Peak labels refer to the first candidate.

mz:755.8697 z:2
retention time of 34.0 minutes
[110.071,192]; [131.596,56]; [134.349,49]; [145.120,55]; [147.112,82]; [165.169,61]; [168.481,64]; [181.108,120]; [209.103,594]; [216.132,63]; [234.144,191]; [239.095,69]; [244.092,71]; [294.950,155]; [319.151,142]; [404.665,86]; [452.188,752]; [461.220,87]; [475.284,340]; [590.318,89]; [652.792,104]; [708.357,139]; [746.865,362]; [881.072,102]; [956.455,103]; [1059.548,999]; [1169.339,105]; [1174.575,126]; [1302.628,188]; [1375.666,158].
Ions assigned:
m/z 1059.548: y9
m/z 452.188: b4
m/z 209.103: b2
m/z 746.865: prec-H2O++
m/z 475.284: y4
m/z 110.071: imm(H)
m/z 234.144: y2
m/z 1302.628: y11
m/z 319.151: b3-H2O
m/z 1174.575: y10
m/z 181.108: a2
m/z 590.318: y5
m/z 461.220: b8++
m/z 147.112: y1
m/z 244.092: internal QD
m/z 216.132: y2-H2O
Putative peptide: HAQDPQMLDQLSK [very strong, 99%]
Mods: none
Elemental formula: C63H103N19O22S
Theoretical neutral mass: 1509.7246 Da
Share of listed intensity explained: 77%
Cleavages seen: 7 of 12
Protein: LIM domain-binding protein 1 (LDB1, Q86U70)
Residues: 216-228
Organism: Homo sapiens
Measured neutral mass: 1509.725 Da

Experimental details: The sample analysed here came from Homo sapiens. Fragment ions were generated by HCD.